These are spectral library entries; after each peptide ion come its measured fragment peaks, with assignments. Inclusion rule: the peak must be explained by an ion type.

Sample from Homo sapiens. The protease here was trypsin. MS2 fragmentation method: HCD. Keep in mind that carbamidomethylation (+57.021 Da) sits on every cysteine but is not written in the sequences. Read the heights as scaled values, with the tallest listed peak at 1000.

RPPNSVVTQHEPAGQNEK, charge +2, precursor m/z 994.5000
	354.175(80) [PAGQ internal]
	390.196(104) [y3]
	575.275(179) [y5]
	597.261(101) [PAGQNE internal]
	623.318(129) [b11++]
	651.356(68) [b6]
	722.430(34) [a7]
	725.355(67) [y7-H2O]
	726.343(147) [y7-NH3]
	743.365(1000) [y7]
	750.421(127) [b7]
	799.900(78) [b15++]
	851.469(71) [b8]
	854.397(80) [y8-H2O]
	856.923(106) [b16++]
	872.405(134) [y8]
	912.928(38) [b17-NH3++]
	916.446(37) [y17++]
	921.445(224) [b17++]
	921.945(280) [b17++ isotope]
	979.525(185) [b9]
	985.491(318) [prec-H2O++]
	985.986(587) [prec-NH3++]
	1009.464(130) [y9]
	1088.589(74) [a10]
	1116.584(334) [b10]
	1217.635(210) [a11]
	1228.600(69) [b11-NH3]
	1238.568(37) [y11]
	1245.627(929) [b11]
	1337.628(52) [y12]
	1413.712(74) [b13]
Est. probability: 0.99